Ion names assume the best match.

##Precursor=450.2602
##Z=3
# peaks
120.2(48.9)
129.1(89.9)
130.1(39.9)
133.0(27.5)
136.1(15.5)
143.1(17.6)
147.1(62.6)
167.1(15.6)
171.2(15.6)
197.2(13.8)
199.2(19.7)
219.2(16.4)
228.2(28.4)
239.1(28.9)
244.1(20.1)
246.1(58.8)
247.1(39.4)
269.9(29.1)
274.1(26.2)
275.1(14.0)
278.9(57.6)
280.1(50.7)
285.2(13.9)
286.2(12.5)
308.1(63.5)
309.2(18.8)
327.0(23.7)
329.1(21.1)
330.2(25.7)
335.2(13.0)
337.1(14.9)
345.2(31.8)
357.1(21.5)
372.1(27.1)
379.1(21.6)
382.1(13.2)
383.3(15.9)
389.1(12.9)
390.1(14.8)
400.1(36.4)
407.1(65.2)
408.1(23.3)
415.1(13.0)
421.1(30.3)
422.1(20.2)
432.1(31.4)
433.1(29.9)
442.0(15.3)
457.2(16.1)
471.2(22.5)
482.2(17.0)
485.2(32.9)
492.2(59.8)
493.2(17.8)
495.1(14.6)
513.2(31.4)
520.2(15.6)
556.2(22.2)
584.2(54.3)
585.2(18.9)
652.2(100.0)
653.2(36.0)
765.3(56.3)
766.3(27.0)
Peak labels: 147.1 is y1, 246.1 is y2, 345.2 is y3, 492.2 is y4, 652.2 is y5, 765.3 is y6, 383.3 is y6²⁺, 285.2 is b3, 143.1 is b3²⁺, 471.2 is b5, 584.2 is b6, 129.1 is y1-H2O, 228.2 is b2 or y2-H2O, 120.2 is imm. F, 493.2 is y4 iso1, 585.2 is b6 iso1, 653.2 is y5 iso1, 766.3 is y6 iso1
Leading candidate: VKGEGILC(+57.02)FVVK
Reliability: confident
PTMs: carbamidomethylation on C8
Formula: C62H105N15O16S
Explained intensity: 40%
Bond coverage: 8 of 11
Order taken from the database: V1-G3, E4-G5

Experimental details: Sample from Plasmodium berghei anka. Sample conditions: strain: ANKA; extract: anti-HA co-immunoprecipitation. The fragment scans are low resolution (about ±0.5 m/z).